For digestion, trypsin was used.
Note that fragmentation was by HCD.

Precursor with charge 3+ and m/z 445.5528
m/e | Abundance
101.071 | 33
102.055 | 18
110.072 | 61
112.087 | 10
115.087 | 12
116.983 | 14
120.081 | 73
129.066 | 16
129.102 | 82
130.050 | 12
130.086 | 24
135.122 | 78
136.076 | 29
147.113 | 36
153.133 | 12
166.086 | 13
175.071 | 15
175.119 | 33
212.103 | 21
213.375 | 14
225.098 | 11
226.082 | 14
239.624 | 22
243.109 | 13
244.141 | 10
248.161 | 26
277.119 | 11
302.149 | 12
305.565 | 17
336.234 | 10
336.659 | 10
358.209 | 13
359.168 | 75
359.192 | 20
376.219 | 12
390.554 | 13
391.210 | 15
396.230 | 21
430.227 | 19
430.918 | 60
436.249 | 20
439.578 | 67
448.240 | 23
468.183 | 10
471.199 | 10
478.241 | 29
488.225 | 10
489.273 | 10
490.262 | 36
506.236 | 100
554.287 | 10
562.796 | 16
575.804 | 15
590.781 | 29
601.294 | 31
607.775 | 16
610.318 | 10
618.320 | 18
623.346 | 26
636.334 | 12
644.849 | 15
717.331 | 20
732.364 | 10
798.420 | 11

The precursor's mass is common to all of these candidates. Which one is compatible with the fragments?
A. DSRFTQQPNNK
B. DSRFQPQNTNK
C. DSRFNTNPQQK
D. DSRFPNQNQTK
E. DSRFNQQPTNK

Answer: D

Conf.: 99%
Fragment ions:
101.07,imm. Q
112.09,imm. R-NH3
120.08,imm. F
129.10,y(1)-H2O
130.09,y(1)-NH3
147.11,y(1)
175.07,a(2)
248.16,y(2)
302.15,b(5)^2
358.21,y(3)-H2O
359.17,b(3)
359.19,y(3)-NH3
376.22,y(3)
391.21,internal-SRF
478.24,a(4)
488.23,b(4)-H2O
490.26,y(4)
506.24,b(4)
601.29,y(5)-NH3
610.32,y(10)^2
618.32,y(5)
717.33,b(6)
732.36,y(6)